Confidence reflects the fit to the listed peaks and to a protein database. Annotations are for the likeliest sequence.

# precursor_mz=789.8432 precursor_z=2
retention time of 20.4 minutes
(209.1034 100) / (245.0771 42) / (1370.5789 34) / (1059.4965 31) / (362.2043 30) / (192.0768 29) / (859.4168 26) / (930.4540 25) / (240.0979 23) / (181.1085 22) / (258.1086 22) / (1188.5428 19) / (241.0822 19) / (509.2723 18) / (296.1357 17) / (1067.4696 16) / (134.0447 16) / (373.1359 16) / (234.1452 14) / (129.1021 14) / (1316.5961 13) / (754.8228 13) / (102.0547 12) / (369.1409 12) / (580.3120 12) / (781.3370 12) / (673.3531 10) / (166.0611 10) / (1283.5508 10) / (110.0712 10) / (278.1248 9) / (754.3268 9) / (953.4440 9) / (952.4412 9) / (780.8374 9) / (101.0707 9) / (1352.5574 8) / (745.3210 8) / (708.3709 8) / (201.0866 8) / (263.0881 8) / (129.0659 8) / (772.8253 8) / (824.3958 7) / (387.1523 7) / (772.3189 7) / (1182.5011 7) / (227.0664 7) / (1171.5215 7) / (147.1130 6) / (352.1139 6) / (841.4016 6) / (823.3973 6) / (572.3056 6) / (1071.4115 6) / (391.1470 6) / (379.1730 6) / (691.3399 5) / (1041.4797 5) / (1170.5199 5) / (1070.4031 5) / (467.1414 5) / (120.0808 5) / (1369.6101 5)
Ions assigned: 245.0771 y2-H2O | 1059.4965 b10 | 859.4168 b8 | 930.4540 b9 | 240.0979 int. GEA-H2O | 258.1086 int. GEA | 1188.5428 b11 | 134.0447 y1 | 373.1359 y3-H2O | 1316.5961 b12 | 102.0547 imm(E) | 369.1409 int. EEQ-H2O | 781.3370 precursor-NH3^2 | 673.3531 b6 | 780.8374 precursor-H2O^2 | 101.0707 imm(Q) | 263.0881 y2 | 387.1523 int. EEQ | 1171.5215 b11-NH3 | 841.4016 b8-H2O | 572.3056 b5 | 391.1470 y3 | 1041.4797 b10-H2O | 1170.5199 b11-H2O
Likeliest peptide: KLDSQTGEAEEQED (confidence 99%)
Mods: none; Elemental formula: C62H99N17O31; Matched intensity: 39%; Bond coverage: 8 of 13; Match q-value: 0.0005; Cleavage: one end was not made by the enzyme; Order not fixed by the main ion series: K1-Q5, G7-E8

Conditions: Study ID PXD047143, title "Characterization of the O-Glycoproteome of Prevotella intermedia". The material is from Prevotella intermedia ATCC 25611 = DSM 20706. Sample details: strain: ATCC 25611. Protease: trypsin. Recorded on Orbitrap Fusion Lumos.